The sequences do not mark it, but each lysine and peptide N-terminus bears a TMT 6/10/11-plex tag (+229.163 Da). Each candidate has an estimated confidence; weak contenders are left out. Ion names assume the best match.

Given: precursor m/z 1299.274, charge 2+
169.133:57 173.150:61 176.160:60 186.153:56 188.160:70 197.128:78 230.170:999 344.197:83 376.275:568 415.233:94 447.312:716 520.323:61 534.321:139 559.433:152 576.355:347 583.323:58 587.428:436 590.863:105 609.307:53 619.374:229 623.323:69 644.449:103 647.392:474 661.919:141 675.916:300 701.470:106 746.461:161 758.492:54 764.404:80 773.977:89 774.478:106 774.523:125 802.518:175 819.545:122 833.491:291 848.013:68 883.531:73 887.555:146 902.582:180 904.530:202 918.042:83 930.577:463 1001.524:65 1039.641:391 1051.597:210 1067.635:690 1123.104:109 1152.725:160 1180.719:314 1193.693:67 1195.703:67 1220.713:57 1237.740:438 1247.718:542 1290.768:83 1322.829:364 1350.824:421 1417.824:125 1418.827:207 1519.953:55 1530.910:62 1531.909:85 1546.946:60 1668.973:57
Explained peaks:
376.28,y1 +K
447.31,y2 +A
576.36,y3 +E
647.39,y4 +A
746.46,y5 +V
833.49,y6 +S
904.53,y7 +A
1051.60,y8 +F
1247.72,y10 +PV
1417.82,y12 +GL
1530.91,y13 +L
587.43,b1 +K
644.45,b2 +G
701.47,b3 +G
802.52,b4 +T
930.58,b5 +Q
1067.64,b6 +H
1180.72,b7 +L
1237.74,b8 +G
1350.82,b9 +L
675.92,b9(2+)
1546.95,b11 +PV
773.98,b11(2+)
1220.71,b8-NH3
559.43,a1
774.52,a4
902.58,a5
1039.64,a6
1152.73,a7
1322.83,a9
1290.77,precursor-NH3(2+)
169.13,PV-CO internal
197.13,PV internal
344.20,PVF internal
415.23,PVFA internal
230.17,tag ion
774.48,b11(2+) 13C
1418.83,y12 13C
1531.91,y13 13C
Plausible peptides:
1. KGGTQHLGLPVFASVAEAK, 0.99
Formula: C110[13C]12H200N27[15N]3O31 | Calculated mass: 2596.5309 Da | Share of listed intensity explained: 83% | Bond coverage: 17 of 18 | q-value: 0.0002 | From protein: Succinate--CoA ligase [ADP/GDP-forming] subunit alpha, mitochondrial (Scsalpha1, Q94522) | Position in protein: 72-90 | Organism: Drosophila melanogaster | Precursor neutral mass: 2596.533 Da

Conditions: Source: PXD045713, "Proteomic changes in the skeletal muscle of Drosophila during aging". Material from Drosophila melanogaster was analysed. Sample conditions: run type: fraction series; strain: w1118; material: thorax (skeletal muscle), male; mixed conditions: age 1 week and 8 weeks; fraction: 11. Digestion enzyme: trypsin. The measurements used Orbitrap Fusion as the mass spectrometer and HCD for fragmentation.